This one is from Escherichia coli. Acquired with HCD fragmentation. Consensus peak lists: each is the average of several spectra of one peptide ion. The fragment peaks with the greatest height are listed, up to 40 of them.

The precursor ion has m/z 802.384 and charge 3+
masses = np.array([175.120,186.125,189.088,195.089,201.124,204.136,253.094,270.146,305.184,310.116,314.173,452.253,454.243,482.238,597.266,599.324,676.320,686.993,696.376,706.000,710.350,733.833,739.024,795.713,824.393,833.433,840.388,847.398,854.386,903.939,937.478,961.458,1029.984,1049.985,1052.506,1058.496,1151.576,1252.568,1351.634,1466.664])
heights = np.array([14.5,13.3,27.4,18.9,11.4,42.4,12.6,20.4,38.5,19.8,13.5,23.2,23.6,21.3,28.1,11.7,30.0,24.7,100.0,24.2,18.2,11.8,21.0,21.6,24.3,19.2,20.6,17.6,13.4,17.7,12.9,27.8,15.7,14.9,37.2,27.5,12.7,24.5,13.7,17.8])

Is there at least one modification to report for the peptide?
No, there is none to report.

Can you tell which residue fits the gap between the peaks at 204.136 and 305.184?
That is a gap of 101.048, so it matches threonine (T) (residue mass 101.048).

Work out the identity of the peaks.
186.125 is y(2)-H2O, 189.088 is b(2), 195.089 is int. GH, 201.124 is int. TV, 204.136 is y(2), 253.094 is int. HD, 270.146 is b(3)-H2O, 305.184 is y(3), 310.116 is int. GHD, 452.253 is y(4), 454.243 is a(5), 482.238 is b(5), 597.266 is b(6), 599.324 is y(5), 696.376 is y(6), 710.350 is b(7), 824.393 is b(8), 833.433 is y(7), 937.478 is b(9), 1052.506 is b(10), 1151.576 is b(11)

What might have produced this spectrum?
- STVGHDLNLDVCSKCHPFFTGK, 99%